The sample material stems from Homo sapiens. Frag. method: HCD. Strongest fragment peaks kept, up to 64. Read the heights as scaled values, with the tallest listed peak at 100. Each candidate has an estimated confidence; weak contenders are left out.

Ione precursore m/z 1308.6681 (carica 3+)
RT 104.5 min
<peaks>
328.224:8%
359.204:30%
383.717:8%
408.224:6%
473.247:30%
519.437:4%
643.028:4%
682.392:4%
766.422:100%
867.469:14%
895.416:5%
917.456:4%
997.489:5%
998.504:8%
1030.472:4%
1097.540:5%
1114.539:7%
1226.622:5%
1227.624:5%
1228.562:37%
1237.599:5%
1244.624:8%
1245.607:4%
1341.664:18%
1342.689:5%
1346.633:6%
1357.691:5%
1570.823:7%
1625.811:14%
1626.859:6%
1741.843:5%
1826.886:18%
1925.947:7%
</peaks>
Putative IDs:
#1 TLILNPDNSFEILVDQSVVNSGNLLN(+0.98)DMTPPVNPSR 90%
Mods: deamidation on N26 | Calculated mass: 3922.9622 Da | Mass error: +5.2 ppm | From protein: Calnexin (CANX, P27824) | Position in protein: 239-274 | Species: Homo sapiens | Precursor neutral mass: 3922.982 Da | Order taken from the database: T1-I3, L4-E11, V14-V18, N20-S21, G22-L24, N26-D27, P30-V32, P34-R36
Ions assigned: 766.422 = y7, 1228.562 = y11, 359.204 = y3, 473.247 = y4, 1341.664 = y12, 1826.886 = y17, 1625.811 = y15, 867.469 = y8, 998.504 = y9, 1244.624 = b11, 328.224 = b3, 383.717 = y7^2, 1925.947 = y18, 408.224 = int. PPVN, 1227.624 = y23^2, 1357.691 = b12, 1226.622 = b11-H2O